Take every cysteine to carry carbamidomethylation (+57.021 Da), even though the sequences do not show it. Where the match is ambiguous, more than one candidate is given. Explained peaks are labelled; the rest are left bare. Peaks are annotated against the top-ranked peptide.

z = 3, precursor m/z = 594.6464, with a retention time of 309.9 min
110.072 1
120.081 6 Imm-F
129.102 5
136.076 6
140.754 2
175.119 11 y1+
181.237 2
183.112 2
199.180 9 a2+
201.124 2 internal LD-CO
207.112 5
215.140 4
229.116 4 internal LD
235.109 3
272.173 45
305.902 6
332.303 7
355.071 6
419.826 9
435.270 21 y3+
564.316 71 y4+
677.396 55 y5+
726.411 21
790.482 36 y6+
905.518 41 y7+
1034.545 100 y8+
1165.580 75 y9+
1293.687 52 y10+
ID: LLDM(ox)KMEDLLELFR, fairly confident, 90%; or LLDMKM(ox)EDLLELFR, doubtful, 5%
These differ only in where the modification sits.
Modifications: oxidation on M4 | Elemental formula: C79H132N18O24S2 | Calculated mass: 1780.9103 Da | Error: +3.9 ppm | Backbone bonds with an ion: 9 of 13 | Stretches of unproven order: L1-M4, L12-F13

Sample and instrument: Organisms in this study: Homo sapiens and Toxoplasma gondii RH. Conditions of this sample: strain: RH AP2XII-1 mAID / AP2XI-2 mAID; material: infected human foreskin fibroblast cells; genotype: AP2XII-1 and AP2XI-2 conditional double knockdown (auxin-inducible degron); treatment: indole-3-acetic acid (AP2 depletion); time: 48 h; medium: DMEM with 10% fetal bovine serum. Proteins were proteolysed with trypsin. Mass spectrometer: Q Exactive HF.